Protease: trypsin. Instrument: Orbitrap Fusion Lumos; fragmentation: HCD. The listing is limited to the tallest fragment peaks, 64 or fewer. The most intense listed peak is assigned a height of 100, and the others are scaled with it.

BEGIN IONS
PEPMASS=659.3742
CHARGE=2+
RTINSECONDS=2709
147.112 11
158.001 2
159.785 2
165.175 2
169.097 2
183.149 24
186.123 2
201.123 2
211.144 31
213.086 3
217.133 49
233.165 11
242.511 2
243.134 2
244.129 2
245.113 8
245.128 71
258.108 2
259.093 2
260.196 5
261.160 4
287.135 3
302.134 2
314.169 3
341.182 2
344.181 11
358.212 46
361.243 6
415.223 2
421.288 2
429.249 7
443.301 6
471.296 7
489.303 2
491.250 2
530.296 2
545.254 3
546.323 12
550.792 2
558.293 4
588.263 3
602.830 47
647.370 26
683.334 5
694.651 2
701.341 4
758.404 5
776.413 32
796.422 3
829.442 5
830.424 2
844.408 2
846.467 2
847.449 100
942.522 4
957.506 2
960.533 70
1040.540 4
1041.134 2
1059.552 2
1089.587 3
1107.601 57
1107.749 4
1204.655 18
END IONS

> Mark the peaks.
147.112 y1, 260.196 y2, 361.243 y3, 489.303 y4, 546.323 y5, 647.370 y6, 776.413 y7, 847.449 y8, 960.533 y9, 1107.601 y10, 1204.655 y11, 602.830 y11(2+), 211.144 b2, 358.212 b3, 471.296 b4, 829.442 b8, 957.506 b9, 758.404 y7-H2O, 830.424 y8-NH3, 415.223 y8-H2O(2+), 942.522 y9-H2O, 1089.587 y10-H2O, 1040.540 b10-H2O, 183.149 a2, 443.301 a4, 217.133 int PF-CO, 233.165 int FI-CO, 245.128 int PF, 261.160 int FI, 287.135 int TGQ, 302.134 int AQ[+0.9840]T, 314.169 int IAQ[+0.9840], 429.249 int PFIA, 558.293 int PFIAQ[+0.9840]

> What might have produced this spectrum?
  IPFIAQ[+0.9840]TGQTLK [99%]